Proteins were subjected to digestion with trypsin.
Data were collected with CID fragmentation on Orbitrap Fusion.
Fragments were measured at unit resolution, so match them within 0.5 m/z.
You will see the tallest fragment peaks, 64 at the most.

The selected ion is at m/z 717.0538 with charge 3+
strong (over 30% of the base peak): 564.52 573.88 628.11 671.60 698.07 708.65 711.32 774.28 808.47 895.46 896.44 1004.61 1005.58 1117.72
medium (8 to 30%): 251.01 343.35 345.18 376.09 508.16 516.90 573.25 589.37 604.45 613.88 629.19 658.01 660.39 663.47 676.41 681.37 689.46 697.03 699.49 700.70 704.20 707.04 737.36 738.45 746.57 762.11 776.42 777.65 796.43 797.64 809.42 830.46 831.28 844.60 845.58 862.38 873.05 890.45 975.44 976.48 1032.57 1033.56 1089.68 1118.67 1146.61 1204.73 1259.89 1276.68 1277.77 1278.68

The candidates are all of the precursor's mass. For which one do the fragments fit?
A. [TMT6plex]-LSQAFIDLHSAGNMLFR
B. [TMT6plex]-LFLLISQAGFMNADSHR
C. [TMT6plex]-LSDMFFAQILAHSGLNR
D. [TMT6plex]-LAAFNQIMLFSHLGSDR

(A)

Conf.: 0.99
Peak assignments: 737.36 (y6) | 808.47 (y7) | 895.46 (y8) | 1032.57 (y9) | 516.90 (y9(2+)) | 345.18 (y9(3+)) | 573.25 (y10(2+)) | 796.43 (y14(2+)) | 343.35 (b1) | 776.42 (b5) | 1004.61 (b7) | 1117.72 (b8) | 628.11 (b9(2+)) | 671.60 (b10(2+)) | 707.04 (b11(2+)) | 698.07 (b11-H2O(2+)) | 711.32 (precursor-H2O(3+)) | 809.42 (y7 13C) | 896.44 (y8 13C) | 1005.58 (b7 13C) | 1033.56 (y9 13C) | 1118.67 (b8 13C)